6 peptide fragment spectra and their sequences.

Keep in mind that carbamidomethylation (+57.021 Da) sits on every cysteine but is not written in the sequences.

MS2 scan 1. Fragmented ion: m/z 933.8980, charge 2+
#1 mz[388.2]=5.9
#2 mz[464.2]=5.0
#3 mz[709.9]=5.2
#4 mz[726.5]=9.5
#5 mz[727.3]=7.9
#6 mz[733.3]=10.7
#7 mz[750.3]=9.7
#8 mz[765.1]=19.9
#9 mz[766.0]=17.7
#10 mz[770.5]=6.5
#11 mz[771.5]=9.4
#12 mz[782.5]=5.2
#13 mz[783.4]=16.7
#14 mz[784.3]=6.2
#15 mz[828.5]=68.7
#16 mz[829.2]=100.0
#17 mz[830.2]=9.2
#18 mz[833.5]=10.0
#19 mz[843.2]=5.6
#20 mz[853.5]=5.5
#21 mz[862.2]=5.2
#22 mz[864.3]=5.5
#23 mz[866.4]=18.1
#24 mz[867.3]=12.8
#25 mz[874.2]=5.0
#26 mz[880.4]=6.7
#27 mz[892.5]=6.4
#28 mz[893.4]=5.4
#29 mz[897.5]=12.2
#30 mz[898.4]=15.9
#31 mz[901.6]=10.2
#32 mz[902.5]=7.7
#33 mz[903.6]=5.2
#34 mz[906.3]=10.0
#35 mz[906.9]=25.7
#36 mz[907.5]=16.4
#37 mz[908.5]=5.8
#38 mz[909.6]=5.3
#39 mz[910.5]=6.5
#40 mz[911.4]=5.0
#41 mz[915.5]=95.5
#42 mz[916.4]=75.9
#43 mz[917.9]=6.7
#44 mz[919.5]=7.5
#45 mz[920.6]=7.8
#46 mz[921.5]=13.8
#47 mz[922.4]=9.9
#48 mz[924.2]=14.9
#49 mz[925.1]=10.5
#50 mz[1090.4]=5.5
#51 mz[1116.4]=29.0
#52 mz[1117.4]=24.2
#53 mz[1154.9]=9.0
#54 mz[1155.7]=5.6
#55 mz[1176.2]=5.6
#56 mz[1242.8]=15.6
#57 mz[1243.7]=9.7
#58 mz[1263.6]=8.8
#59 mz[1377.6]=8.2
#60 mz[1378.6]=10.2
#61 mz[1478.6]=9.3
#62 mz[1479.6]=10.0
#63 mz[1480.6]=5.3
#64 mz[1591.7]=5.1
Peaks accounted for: 464.2 (y4), 726.5 (y6 +DF), 1116.4 (y9 +WGM[Oxidation]), 1263.6 (y10 +F), 1377.6 (y11 +N), 1478.6 (y12 +T), 1591.7 (y13 +L), 388.2 (b3 +NCL), 750.3 (b6 +TNF), 733.3 (b6-NH3), 919.5 (b7-NH3), 924.2 (precursor-H2O²⁺), 1117.4 (y9 isotope), 1479.6 (y12 isotope)
Putative peptide: NCLTNFWGM[Oxidation]DFTTDK selected as M+1
Probability: 90%
Elemental formula: C81H116N20O27S2; Intensity explained: 17%; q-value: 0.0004; Source protein: Small ribosomal subunit protein eS1 (CHLREDRAFT_168484, A8HS48); Position in protein: 95-109; Order not shown by the fragments: N1-C2, W7-M9, D10-F11, T12-K15

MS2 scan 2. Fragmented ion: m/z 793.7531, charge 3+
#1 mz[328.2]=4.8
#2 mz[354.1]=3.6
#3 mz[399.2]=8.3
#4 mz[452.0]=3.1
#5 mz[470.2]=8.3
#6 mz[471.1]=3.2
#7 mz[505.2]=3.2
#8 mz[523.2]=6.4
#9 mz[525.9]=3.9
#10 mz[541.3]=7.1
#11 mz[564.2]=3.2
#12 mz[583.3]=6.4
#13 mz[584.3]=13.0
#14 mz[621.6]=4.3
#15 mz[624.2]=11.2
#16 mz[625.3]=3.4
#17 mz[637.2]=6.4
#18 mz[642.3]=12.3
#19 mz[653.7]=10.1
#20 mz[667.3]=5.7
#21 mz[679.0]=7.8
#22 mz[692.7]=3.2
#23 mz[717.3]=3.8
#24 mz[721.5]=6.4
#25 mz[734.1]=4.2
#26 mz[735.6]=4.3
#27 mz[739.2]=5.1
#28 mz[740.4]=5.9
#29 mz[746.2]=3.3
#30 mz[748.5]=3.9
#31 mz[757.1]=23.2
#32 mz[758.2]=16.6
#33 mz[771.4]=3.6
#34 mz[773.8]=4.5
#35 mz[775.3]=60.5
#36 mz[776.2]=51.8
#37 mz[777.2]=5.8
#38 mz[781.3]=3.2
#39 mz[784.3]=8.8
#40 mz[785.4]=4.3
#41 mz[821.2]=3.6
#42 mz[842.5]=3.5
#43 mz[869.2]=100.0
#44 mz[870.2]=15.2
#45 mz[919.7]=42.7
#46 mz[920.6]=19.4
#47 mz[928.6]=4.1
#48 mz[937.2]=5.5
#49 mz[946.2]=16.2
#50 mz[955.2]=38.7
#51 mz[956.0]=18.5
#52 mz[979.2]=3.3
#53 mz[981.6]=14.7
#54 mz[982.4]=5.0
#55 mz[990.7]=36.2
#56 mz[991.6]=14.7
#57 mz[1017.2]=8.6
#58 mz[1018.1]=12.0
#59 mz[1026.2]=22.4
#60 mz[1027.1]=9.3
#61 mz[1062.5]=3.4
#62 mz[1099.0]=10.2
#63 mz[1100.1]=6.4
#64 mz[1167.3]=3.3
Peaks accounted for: 505.2 (y4), 717.3 (y6 +PD), 735.6 (y16²⁺), 869.2 (y19²⁺ +PAV), 919.7 (y20²⁺ +T), 955.2 (y21²⁺ +A), 990.7 (y22²⁺ +A), 1026.2 (y23²⁺ +A), 328.2 (b5), 399.2 (b6 +A), 470.2 (b7 +A), 541.3 (b8 +A), 642.3 (b9 +T), 739.2 (b10 +P), 653.7 (b17²⁺), 771.4 (y7-NH3), 946.2 (y21-H2O²⁺), 981.6 (y22-H2O²⁺), 1017.2 (y23-H2O²⁺), 523.2 (b8-H2O), 624.2 (b9-H2O), 471.1 (b7 isotope), 625.3 (b9-H2O isotope)
Putative peptide: GAAGAAAATPAVAGTPAAAAAAPDTTKR selected as M+1
Probability: 90%
Elemental formula: C100H168N32O35; Intensity explained: 48%; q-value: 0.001; Source protein: GB1/RHD3-type G domain-containing protein (CHLRE_08g384200v5, A0A2K3DIA5); Position in protein: 818-845; Order not shown by the fragments: G1-A5, A11-V12, A13-A17, P23-D24, T25-R28

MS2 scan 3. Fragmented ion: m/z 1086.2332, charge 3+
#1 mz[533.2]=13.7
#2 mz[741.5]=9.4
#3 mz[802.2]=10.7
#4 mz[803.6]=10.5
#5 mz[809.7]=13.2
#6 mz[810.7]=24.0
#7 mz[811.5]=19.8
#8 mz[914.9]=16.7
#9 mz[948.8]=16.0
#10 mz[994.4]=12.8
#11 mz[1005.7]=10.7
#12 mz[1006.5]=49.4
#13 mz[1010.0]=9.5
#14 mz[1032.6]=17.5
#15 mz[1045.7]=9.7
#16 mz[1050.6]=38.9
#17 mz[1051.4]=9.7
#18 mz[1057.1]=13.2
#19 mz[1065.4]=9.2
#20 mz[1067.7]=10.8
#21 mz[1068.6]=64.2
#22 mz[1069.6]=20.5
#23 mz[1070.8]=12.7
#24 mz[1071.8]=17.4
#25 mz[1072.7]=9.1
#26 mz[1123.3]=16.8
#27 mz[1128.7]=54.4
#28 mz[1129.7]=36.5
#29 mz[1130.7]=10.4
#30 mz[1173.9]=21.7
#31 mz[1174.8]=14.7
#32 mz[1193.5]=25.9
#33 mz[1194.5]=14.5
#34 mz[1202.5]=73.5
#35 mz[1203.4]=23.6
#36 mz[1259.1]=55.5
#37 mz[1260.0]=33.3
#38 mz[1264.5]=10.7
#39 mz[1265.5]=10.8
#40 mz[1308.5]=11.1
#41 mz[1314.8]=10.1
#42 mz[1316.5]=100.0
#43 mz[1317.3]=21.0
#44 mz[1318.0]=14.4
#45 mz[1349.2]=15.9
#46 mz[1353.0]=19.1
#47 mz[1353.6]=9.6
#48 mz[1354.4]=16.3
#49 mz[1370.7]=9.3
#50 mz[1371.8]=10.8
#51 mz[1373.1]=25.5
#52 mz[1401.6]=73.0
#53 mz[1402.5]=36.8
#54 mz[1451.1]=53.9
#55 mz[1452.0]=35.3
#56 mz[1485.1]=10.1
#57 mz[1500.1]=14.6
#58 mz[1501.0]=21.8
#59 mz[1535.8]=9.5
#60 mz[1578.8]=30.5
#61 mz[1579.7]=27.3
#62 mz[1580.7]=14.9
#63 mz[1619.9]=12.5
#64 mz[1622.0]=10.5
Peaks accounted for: 1128.7 (y11), 1370.7 (y14 +GGK), 1123.3 (y23²⁺), 1173.9 (y24²⁺ +T), 1202.5 (y25²⁺ +G), 1259.1 (y26²⁺ +L), 1316.5 (y27²⁺ +D), 1373.1 (y28²⁺ +I), 1401.6 (y29²⁺ +G), 1451.1 (y30²⁺ +V), 741.5 (b7), 1314.8 (b13), 1065.4 (b22²⁺), 1485.1 (b30²⁺), 1353.6 (y14-NH3), 1129.7 (y11 isotope)
Putative peptide: EKVVGIDLGTTNSAVAAMEGGKPTIITNAEGGR
Probability: 90%
Elemental formula: C137H234N40O49S; Intensity explained: 39%; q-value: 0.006; Cleavage: one end was not made by the enzyme; Order not shown by the fragments: E1-V3, T11-S13, A14-E19, G20-K22, P23-E30, G31-R33

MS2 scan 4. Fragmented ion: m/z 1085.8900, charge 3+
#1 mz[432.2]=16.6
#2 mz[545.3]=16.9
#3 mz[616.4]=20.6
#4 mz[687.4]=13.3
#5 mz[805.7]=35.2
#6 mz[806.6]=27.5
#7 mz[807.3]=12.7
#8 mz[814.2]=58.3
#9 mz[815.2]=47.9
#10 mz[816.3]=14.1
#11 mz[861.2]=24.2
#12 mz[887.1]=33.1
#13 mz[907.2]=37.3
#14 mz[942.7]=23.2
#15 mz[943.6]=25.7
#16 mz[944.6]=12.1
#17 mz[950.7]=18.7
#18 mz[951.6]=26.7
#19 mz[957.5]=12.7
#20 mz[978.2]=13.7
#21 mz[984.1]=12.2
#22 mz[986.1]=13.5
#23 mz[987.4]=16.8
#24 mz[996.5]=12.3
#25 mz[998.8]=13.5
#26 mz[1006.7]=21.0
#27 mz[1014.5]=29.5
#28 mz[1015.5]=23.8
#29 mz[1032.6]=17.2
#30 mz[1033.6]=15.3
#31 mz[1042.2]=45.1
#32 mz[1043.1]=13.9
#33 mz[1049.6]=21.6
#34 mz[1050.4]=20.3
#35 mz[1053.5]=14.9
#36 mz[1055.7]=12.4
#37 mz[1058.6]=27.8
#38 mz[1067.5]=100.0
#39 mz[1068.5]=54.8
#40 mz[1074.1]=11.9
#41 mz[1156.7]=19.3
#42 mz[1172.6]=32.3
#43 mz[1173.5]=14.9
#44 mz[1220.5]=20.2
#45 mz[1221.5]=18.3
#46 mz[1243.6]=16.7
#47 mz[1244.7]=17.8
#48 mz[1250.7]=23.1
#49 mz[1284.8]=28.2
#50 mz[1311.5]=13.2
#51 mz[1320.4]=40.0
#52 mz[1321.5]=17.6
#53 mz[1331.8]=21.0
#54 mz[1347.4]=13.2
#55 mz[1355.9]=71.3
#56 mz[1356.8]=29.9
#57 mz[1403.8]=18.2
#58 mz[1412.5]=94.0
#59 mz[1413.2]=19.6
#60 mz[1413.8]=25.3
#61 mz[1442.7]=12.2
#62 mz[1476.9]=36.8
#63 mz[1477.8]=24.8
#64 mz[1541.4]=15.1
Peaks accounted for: 432.2 (y3 +EQR), 545.3 (y4 +L), 616.4 (y5 +A), 687.4 (y6 +A), 943.6 (y8 +QQ), 1014.5 (y9 +A), 1172.6 (y11 +SA), 1243.6 (y12 +A), 1442.7 (y14 +AQ), 907.2 (b16²⁺), 942.7 (b17²⁺ +A), 1006.7 (b18²⁺ +Q), 1042.2 (b19²⁺ +A), 1156.7 (b22²⁺ +SAA), 1220.5 (b23²⁺ +Q), 1284.8 (b24²⁺ +Q), 1320.4 (b25²⁺ +A), 1355.9 (b26²⁺ +A), 1412.5 (b27²⁺ +L), 1476.9 (b28²⁺ +E), 996.5 (y9-H2O), 1067.5 (y10-H2O), 944.6 (y8 isotope), 1015.5 (y9 isotope), 1068.5 (y10-H2O isotope), 1173.5 (y11 isotope)
Putative peptide: KQFEALQQQLQEAQAAAQASAAQQAALEQR selected as M+1
Probability: 90%
Elemental formula: C137H224N44O48; Intensity explained: 51%; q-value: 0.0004; Source protein: Uncharacterized protein (CHLRE_06g278255v5, A0A2K3DPC8); Position in protein: 209-238; Order not shown by the fragments: K1-A16, S20-A21, Q29-R30

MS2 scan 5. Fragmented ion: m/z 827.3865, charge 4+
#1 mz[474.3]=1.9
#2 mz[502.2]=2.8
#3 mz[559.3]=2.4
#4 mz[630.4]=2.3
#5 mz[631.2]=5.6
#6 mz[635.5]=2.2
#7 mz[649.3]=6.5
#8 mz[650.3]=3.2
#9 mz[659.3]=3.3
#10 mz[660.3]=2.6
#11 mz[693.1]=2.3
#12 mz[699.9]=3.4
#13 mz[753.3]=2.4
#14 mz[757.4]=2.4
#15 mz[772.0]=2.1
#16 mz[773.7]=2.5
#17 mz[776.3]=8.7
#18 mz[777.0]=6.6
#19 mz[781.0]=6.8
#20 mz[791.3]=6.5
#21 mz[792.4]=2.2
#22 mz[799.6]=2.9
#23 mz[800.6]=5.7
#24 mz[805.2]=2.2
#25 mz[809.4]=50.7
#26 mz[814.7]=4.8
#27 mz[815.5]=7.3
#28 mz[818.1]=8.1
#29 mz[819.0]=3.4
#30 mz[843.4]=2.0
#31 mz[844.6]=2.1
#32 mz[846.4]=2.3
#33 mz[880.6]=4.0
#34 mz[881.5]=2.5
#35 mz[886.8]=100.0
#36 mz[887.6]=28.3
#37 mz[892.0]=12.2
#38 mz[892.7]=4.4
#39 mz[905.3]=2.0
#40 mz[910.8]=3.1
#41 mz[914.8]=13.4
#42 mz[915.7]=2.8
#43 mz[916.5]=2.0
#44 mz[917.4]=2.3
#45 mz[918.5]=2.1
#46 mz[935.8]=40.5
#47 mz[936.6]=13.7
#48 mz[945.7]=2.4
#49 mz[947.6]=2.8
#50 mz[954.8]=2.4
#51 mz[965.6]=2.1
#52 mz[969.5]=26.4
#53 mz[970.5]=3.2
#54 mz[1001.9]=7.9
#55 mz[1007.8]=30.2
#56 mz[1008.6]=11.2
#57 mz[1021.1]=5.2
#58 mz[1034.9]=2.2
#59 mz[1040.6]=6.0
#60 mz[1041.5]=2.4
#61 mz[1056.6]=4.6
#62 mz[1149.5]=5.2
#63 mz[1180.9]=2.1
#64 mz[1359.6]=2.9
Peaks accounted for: 559.3 (y5), 630.4 (y6 +A), 846.4 (y8 +SE), 947.6 (y9 +T), 886.8 (y23³⁺), 935.8 (y24³⁺ +F), 969.5 (y25³⁺ +T), 1007.8 (y26³⁺ +D), 502.2 (b5), 649.3 (b6 +F), 650.3 (b6 isotope)
Putative peptide: ADVDTFPCCVHLASWEKENVTSEALEAAR selected as M+1
Probability: 98%
Elemental formula: C141H217N39O49S2; Intensity explained: 42%; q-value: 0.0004; Source protein: Uncharacterized protein (CHLRE_09g388200v5, A8IZK3); Position in protein: 41-69; Order not shown by the fragments: A1-V3, P7-V20, S22-E23, L25-R29

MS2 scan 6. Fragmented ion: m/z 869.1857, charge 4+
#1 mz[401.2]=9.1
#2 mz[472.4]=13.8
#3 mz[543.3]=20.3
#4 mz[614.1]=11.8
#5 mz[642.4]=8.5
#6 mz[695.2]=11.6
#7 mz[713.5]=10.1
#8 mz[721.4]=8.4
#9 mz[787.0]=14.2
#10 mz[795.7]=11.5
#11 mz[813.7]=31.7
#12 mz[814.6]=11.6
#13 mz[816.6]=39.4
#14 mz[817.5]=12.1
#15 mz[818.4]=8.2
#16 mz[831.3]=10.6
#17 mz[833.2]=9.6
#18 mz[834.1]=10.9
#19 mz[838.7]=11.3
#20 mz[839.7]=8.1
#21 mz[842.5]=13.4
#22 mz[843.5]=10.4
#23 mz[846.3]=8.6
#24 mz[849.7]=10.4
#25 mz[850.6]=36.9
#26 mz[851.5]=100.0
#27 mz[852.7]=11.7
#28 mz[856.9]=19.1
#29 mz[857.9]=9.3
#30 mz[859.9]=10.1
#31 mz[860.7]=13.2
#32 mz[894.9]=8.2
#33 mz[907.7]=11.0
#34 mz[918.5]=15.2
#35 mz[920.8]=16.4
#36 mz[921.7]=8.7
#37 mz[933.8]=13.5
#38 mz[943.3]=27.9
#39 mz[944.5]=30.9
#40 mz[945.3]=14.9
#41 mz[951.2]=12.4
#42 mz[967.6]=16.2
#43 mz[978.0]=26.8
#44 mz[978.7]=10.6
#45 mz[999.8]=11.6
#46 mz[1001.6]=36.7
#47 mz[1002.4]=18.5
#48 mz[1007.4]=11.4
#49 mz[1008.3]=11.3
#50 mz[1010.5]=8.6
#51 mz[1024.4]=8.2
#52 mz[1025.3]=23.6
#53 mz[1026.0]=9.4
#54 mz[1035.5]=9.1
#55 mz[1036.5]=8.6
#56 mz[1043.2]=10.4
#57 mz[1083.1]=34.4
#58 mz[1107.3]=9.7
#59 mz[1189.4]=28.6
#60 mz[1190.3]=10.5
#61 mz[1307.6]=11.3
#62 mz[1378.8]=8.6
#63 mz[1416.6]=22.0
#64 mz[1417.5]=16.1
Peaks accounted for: 401.2 (y3 +PER), 472.4 (y4 +A), 543.3 (y5 +A), 642.4 (y6 +V), 713.5 (y7 +A), 860.7 (y8 +F), 695.2 (y12²⁺), 907.7 (y16²⁺), 943.3 (y17²⁺ +A), 999.8 (y18²⁺ +L), 1107.3 (y20²⁺ +SQ), 813.7 (y22³⁺ +PQ), 918.5 (y25³⁺ +AQD), 967.6 (y26³⁺ +F), 721.4 (b6), 920.8 (b8 +AQ), 1035.5 (b9 +D), 951.2 (b17²⁺), 1043.2 (b19²⁺ +IA), 1307.6 (b23²⁺), 1416.6 (b25²⁺ +FA), 842.5 (y8-H2O), 894.9 (b16²⁺ or y24³⁺), 921.7 (b8 isotope)
Putative peptide: NIFAQFAQDPQSQLAQLIAMEHMFAVAAPER selected as M+1
Probability: 95%
Elemental formula: C155H238N42O45S2; Intensity explained: 32%; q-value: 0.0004; Source protein: eIF5Bbm (EIF5Bbp, D5LAU2); Position in protein: 366-396; Order not shown by the fragments: N1-Q5, A7-Q8, P10-Q11, S12-Q13, Q16-L17, I18-A19, M20-M23, P29-R31

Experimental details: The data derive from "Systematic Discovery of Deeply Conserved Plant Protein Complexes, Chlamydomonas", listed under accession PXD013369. Sample organism: Chlamydomonas reinhardtii. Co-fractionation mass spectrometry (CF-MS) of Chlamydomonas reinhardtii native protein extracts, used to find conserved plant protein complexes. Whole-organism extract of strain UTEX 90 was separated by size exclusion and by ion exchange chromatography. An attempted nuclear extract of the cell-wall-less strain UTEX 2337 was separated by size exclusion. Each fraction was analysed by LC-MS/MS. Digest: trypsin. Fragment masses are of low resolution, good to about 0.5 m/z.